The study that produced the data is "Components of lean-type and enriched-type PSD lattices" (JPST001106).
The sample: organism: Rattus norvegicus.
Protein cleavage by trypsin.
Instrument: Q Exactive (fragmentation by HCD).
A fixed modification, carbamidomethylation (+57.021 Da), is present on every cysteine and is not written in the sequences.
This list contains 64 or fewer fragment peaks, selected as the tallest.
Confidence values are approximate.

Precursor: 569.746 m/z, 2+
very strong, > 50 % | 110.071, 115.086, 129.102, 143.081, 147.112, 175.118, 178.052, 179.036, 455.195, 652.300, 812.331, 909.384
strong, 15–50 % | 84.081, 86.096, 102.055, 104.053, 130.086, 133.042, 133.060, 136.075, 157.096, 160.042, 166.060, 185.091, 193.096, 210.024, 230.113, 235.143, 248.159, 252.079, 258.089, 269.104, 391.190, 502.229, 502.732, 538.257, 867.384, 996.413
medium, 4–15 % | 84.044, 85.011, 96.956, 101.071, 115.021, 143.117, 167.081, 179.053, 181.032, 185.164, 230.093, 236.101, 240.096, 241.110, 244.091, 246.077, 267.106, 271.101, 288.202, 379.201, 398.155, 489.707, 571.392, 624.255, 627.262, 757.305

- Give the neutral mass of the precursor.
  1137.477 Da, from (m/z − 1.00728) × 2.

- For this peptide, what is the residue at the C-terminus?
  R, that is, arginine.

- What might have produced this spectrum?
  AASPCNFSER 0.99

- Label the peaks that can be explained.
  {"y_1 +R": 175.118, "y_3 +SE": 391.190, "y_4 +F": 538.257, "y_5 +N": 652.300, "y_6 +C": 812.331, "y_7 +P": 909.384, "y_7^2+": 455.195, "y_8 +S": 996.413, "b_2 +AA": 143.081, "b_3 +S": 230.113, "y_6-NH3^2+": 398.155, "y_8-H2O^2+": 489.707, "a_2": 115.086, "immonium E-H2O": 84.044, "immonium E": 102.055, "immonium C(cam)": 133.042}

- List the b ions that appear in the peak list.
  b2 and b3.

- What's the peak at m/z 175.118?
  m/z 175.118: y_1, the last residue (R), charge 1+.